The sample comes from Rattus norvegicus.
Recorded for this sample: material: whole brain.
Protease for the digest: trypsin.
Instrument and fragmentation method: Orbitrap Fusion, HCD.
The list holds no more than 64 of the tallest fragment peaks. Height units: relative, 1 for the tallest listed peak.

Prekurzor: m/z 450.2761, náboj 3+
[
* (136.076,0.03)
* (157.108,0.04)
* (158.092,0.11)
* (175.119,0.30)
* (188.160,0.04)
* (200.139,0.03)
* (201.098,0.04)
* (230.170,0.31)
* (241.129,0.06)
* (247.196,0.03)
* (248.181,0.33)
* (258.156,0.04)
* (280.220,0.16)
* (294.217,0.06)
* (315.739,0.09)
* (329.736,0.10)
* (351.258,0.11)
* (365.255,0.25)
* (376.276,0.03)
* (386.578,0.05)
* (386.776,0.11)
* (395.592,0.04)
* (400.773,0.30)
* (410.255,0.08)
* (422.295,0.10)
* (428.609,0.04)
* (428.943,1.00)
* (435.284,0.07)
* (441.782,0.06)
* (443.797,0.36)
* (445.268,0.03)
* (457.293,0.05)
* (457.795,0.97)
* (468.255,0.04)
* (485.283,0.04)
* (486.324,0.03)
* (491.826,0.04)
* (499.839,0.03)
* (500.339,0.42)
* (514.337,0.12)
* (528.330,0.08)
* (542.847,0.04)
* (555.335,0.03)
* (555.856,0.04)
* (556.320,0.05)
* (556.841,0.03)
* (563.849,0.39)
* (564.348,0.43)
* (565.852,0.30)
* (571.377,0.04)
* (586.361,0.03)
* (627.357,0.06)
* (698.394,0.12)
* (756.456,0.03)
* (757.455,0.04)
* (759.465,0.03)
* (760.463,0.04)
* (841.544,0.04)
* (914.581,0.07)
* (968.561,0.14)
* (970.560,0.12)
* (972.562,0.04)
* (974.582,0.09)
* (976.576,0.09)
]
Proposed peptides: {"[TMT6plex]-K[TMT6plex]AAANIM[Oxidation]R": 0.99}
Mods: a TMT 6/10/11-plex tag on the N-terminus, a TMT 6/10/11-plex tag on K1 and oxidation on M7; Calculated mass: 1347.8062 Da; Matched intensity: 46%; Cleavages seen: 7 of 7; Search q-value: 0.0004; Organism: Rattus norvegicus; Precursor neutral mass: 1347.806 Da; Stretches of unproven order: none
What each peak is:
[
* (136.076,0.03) (unknown)
* (157.108,0.04) (y1-H2O)
* (158.092,0.11) (y1-NH3)
* (175.119,0.30) (y1)
* (188.160,0.04) (unknown)
* (200.139,0.03) (unknown)
* (201.098,0.04) (unknown)
* (230.170,0.31) (intact tag)
* (241.129,0.06) (unknown)
* (247.196,0.03) (unknown)
* (248.181,0.33) (unknown)
* (258.156,0.04) (y2-CH4SO)
* (280.220,0.16) (unknown)
* (294.217,0.06) (b1++)
* (315.739,0.09) (unknown)
* (329.736,0.10) (b2++)
* (351.258,0.11) (unknown)
* (365.255,0.25) (b3++)
* (376.276,0.03) (unknown)
* (386.578,0.05) (unknown)
* (386.776,0.11) (unknown)
* (395.592,0.04) (unknown)
* (400.773,0.30) (b4++)
* (410.255,0.08) (unknown)
* (422.295,0.10) (unknown)
* (428.609,0.04) (unknown)
* (428.943,1.00) (p-CH4SO+++)
* (435.284,0.07) (unknown)
* (441.782,0.06) (unknown)
* (443.797,0.36) (unknown)
* (445.268,0.03) (unknown)
* (457.293,0.05) (unknown)
* (457.795,0.97) (b5++)
* (468.255,0.04) (unknown)
* (485.283,0.04) (y4-CH4SO)
* (486.324,0.03) (unknown)
* (491.826,0.04) (unknown)
* (499.839,0.03) (unknown)
* (500.339,0.42) (unknown)
* (514.337,0.12) (b6++)
* (528.330,0.08) (unknown)
* (542.847,0.04) (unknown)
* (555.335,0.03) (unknown)
* (555.856,0.04) (unknown)
* (556.320,0.05) (y5-CH4SO)
* (556.841,0.03) (unknown)
* (563.849,0.39) (unknown)
* (564.348,0.43) (unknown)
* (565.852,0.30) (unknown)
* (571.377,0.04) (unknown)
* (586.361,0.03) (unknown)
* (627.357,0.06) (y6-CH4SO)
* (698.394,0.12) (y7-CH4SO)
* (756.456,0.03) (unknown)
* (757.455,0.04) (unknown)
* (759.465,0.03) (unknown)
* (760.463,0.04) (unknown)
* (841.544,0.04) (unknown)
* (914.581,0.07) (b5)
* (968.561,0.14) (unknown)
* (970.560,0.12) (unknown)
* (972.562,0.04) (unknown)
* (974.582,0.09) (unknown)
* (976.576,0.09) (unknown)
]